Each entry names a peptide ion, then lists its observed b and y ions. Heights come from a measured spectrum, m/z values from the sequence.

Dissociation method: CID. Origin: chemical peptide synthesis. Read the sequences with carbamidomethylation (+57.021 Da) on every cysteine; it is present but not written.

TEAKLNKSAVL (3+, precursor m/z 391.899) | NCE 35
132.1019 4 y1
215.6185 1 b4^2+
231.0975 17 b2
231.1703 17 y2
259.1708 1 y5^2+
272.1605 1 b5^2+
302.1347 1 b3
302.2074 1 y3
316.1923 1 y6^2+
372.7343 1 y7^2+
430.2296 1 b4
436.7455 2 b8^2+
436.7818 2 y8^2+
472.2640 100 b9^2+
472.3004 100 y9^2+
517.3344 1 y5
521.7982 15 b10^2+
536.8217 17 y10^2+
543.3137 1 b5
631.3774 1 y6
657.3566 1 b6
744.4614 1 y7
785.4516 1 b7
943.5208 1 b9
943.5935 1 y9

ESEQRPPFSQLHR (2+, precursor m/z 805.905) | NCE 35
312.1779 3 y2
346.1245 1 b3
364.1721 1 b6^2+
394.2141 1 y6^2+
412.6985 1 b7^2+
425.2619 3 y3
474.1831 1 b4
486.2327 1 b8^2+
491.2669 8 y8^2+
553.3205 3 y4
569.3174 4 y9^2+
593.7780 2 b10^2+
630.2842 31 b5
633.3467 100 y10^2+
640.3525 5 y5
650.3200 2 b11^2+
697.8680 4 y11^2+
718.8495 6 b12^2+
727.3369 5 b6
741.3840 77 y12^2+
787.4210 10 y6
824.3897 1 b7
884.4737 3 y7
971.4581 3 b8
981.5265 87 y8
1058.4901 2 b9
1137.6276 1 y9
1186.5487 3 b10
1265.6862 1 y10
1299.6328 9 b11
1394.7288 1 y11
1436.6917 32 b12

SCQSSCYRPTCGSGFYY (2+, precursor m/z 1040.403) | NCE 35
345.1445 7 y2
376.1285 2 b3
463.1606 3 b4
492.2129 1 y3
515.1974 1 b8^2+
549.2344 2 y4
550.1926 2 b5
563.7239 1 b9^2+
614.2477 1 b10^2+
636.2664 2 y5
685.7953 1 y11^2+
693.2878 7 y6
694.2630 1 b11^2+
710.2233 2 b6
722.7737 1 b12^2+
766.2898 3 b13^2+
794.8005 8 b14^2+
853.3185 14 y7
868.3347 100 b15^2+
873.2866 6 b7
916.8720 18 y15^2+
949.8664 93 b16^2+
954.3662 1 y8
996.8873 3 y16^2+
1029.3877 47 b8
1051.4189 28 y9
1126.4404 2 b9
1207.5200 26 y10
1227.4882 16 b10
1370.5834 12 y11
1387.5188 14 b11
1444.5403 6 b12
1530.6140 8 y12
1531.5723 23 b13
1588.5938 8 b14
1617.6461 7 y13
1704.6781 8 y14
1735.6621 10 b15
1832.7367 1 y15
1898.7255 1 b16
1992.7673 1 y16

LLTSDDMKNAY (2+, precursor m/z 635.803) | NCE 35
182.0812 8 y1
227.1754 26 b2
253.1183 11 y2
328.2231 13 b3
367.1612 6 y3
371.1654 1 y6^2+
415.2551 3 b4
472.1949 5 y8^2+
495.2562 17 y4
509.7473 18 b9^2+
522.7188 49 y9^2+
530.2820 20 b5
545.2659 100 b10^2+
579.2608 12 y10^2+
626.2966 29 y5
645.3090 5 b6
741.3236 18 y6
776.3495 14 b7
856.3505 14 y7
904.4445 16 b8
943.3826 32 y8
1018.4874 14 b9
1044.4303 88 y9
1089.5245 72 b10
1157.5143 2 y10

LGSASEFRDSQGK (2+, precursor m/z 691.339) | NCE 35
204.1343 9 y2
258.1448 5 b3
329.1819 4 b4
332.1928 4 y3
416.2140 2 b5
419.2143 72 y7^2+
419.2249 72 y4
482.2302 2 b9^2+
483.7356 3 y8^2+
527.2516 24 y9^2+
534.2518 16 y5
545.2566 5 b6
562.7702 31 y10^2+
589.7755 3 b11^2+
606.2862 62 y11^2+
618.2862 4 b12^2+
634.7969 63 y12^2+
837.4213 50 y7
848.4261 16 b8
963.4531 100 b9
966.4639 22 y8
1050.4851 16 b10
1053.4960 41 y9
1124.5331 7 y10
1178.5437 48 b11
1211.5651 3 y11
1235.5651 22 b12
1268.5865 3 y12

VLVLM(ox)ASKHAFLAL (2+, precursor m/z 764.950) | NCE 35
312.2282 9 b3
316.2231 1 y3
400.2449 1 y7^2+
425.3122 4 b4
463.2915 3 y4
479.2794 1 y9^2+
498.2890 2 b9^2+
533.8075 11 b10^2+
534.3286 11 y5
552.7972 2 y10^2+
572.3477 5 b5
607.3417 31 b11^2+
609.3392 6 y11^2+
643.3848 21 b6
658.8734 5 y12^2+
663.8838 81 b12^2+
671.3875 7 y6
699.4023 100 b13^2+
715.4154 2 y13^2+
730.4167 4 b7
799.4825 4 y7
858.5117 2 b8
886.5145 5 y8
957.5516 7 y9
995.5707 1 b9
1066.6078 11 b10
1104.5870 5 y10
1213.6761 5 b11
1217.6711 4 y11
1316.7395 1 y12
1326.7603 1 b12
1397.7974 1 b13

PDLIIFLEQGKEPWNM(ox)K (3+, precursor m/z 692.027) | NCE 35
204.5992 1 y3^2+
213.0870 9 b2
294.1482 2 y2
326.1711 19 b3
346.1653 1 y5^2+
408.1911 2 y3
410.6866 1 y6^2+
439.2551 14 b4
474.7340 1 y7^2+
503.2448 3 y8^2+
552.3392 9 b5
567.2740 6 y9^2+
594.2704 3 y4
631.7953 9 y10^2+
699.4076 4 b6
740.9059 2 b13^2+
761.8716 48 y12^2+
812.4916 4 b7
818.4136 100 y13^2+
820.3658 8 y6
874.9556 46 y14^2+
931.4977 55 y15^2+
941.5342 3 b8
948.4608 1 y7
989.0112 9 y16^2+
1005.4822 3 y8
1069.5928 2 b9
1126.6143 1 b10
1133.5408 2 y9
1254.7092 1 b11
1262.5834 1 y10
1375.6675 1 y11
1383.7518 1 b12

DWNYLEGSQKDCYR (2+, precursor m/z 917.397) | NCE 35
302.1135 10 b2
338.1823 3 y2
416.1565 12 b3
478.7164 1 y7^2+
498.2129 38 y3
507.2271 2 y8^2+
571.7484 3 y9^2+
579.2198 20 b4
611.2804 1 b10^2+
613.2399 25 y4
628.2904 6 y10^2+
692.3038 9 b5
709.8221 23 y11^2+
741.3348 19 y5
766.8436 31 y12^2+
821.3464 9 b6
830.3408 1 b13^2+
859.8832 100 y13^2+
869.3934 14 y6
878.3679 2 b7
956.4254 17 y7
965.4000 3 b8
1013.4469 100 y8
1093.4585 2 b9
1142.4895 69 y9
1221.5535 3 b10
1255.5736 43 y10
1336.5804 23 b11
1418.6368 11 y11
1496.6111 2 b12
1532.6798 3 y12
1659.6744 2 b13

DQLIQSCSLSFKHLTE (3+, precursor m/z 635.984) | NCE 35
244.0928 16 b2
249.1081 1 y2
250.1292 1 y4^2+
314.1767 1 y5^2+
357.1768 14 b3
362.1922 1 y3
387.7109 1 y6^2+
431.2269 1 y7^2+
470.2609 7 b4
499.2511 1 y4
531.2849 2 y9^2+
598.3195 4 b5
611.3002 4 y10^2+
627.3461 4 y5
654.8163 8 y11^2+
685.3515 1 b6
704.3505 1 b12^2+
718.8456 51 y12^2+
772.8799 1 b13^2+
774.4145 1 y6
775.3876 71 y13^2+
829.4219 2 b14^2+
831.9296 100 y14^2+
845.3822 1 b7
861.4465 1 y7
879.9458 18 b15^2+
895.9589 1 y15^2+
932.4142 1 b8
974.5306 1 y8
1045.4983 1 b9
1061.5626 1 y9
1132.5303 1 b10
1221.5933 1 y10
1279.5988 1 b11
1308.6252 1 y11

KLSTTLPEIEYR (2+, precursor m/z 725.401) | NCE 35
242.1863 2 b2
329.2183 1 b3
338.1823 21 y2
371.2289 1 b7^2+
403.7058 3 y6^2+
430.2660 2 b4
460.2478 1 y7^2+
467.2249 3 y3
492.2922 1 b9^2+
510.7717 1 y8^2+
531.3137 4 b5
556.8135 1 b10^2+
561.2955 1 y9^2+
580.3090 12 y4
604.8115 1 y10^2+
638.3452 1 b11^2+
644.3978 35 b6
661.3535 3 y11^2+
709.3515 3 y5
741.4505 1 b7
806.4043 100 y6
870.4931 7 b8
919.4883 24 y7
983.5771 3 b9
1020.5360 15 y8
1112.6198 25 b10
1121.5837 13 y9
1208.6157 44 y10
1275.6831 2 b11
1321.6998 20 y11

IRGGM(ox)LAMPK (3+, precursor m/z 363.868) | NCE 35
135.5999 1 b2^2+
147.1128 10 y1
164.1106 1 b3^2+
188.1067 1 y3^2+
192.6213 1 b4^2+
223.6252 8 y4^2+
244.1656 29 y2
266.1390 66 b5^2+
270.1924 8 b2
280.1673 18 y5^2+
322.6811 50 b6^2+
327.2139 12 b3
353.6850 11 y6^2+
358.1996 8 b7^2+
375.2061 88 y3
382.1957 1 y7^2+
384.2354 9 b4
410.7064 4 y8^2+
423.7198 11 b8^2+
446.2432 100 y4
472.2462 3 b9^2+
488.7570 20 y9^2+
531.2708 43 b5
559.3272 56 y5
644.3549 16 b6
706.3626 1 y6
715.3920 5 b7
846.4324 1 b8

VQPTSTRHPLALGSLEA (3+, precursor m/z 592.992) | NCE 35
219.0975 4 y2
228.1343 16 b2
325.1870 1 b3
332.1816 1 y3
419.2137 1 y4
426.2347 1 b4
454.2408 1 b8^2+
504.2797 1 y10^2+
513.2667 1 b5
559.3093 1 b10^2+
582.3302 2 y11^2+
614.3144 1 b6
651.3699 3 b12^2+
660.3563 1 y7
679.8806 2 b13^2+
723.3966 24 b14^2+
726.8939 1 y14^2+
773.4404 1 y8
775.4203 100 y15^2+
779.9387 100 b15^2+
839.4496 1 y16^2+
844.4600 51 b16^2+
870.4931 1 y9
907.4744 1 b8
1007.5520 1 y10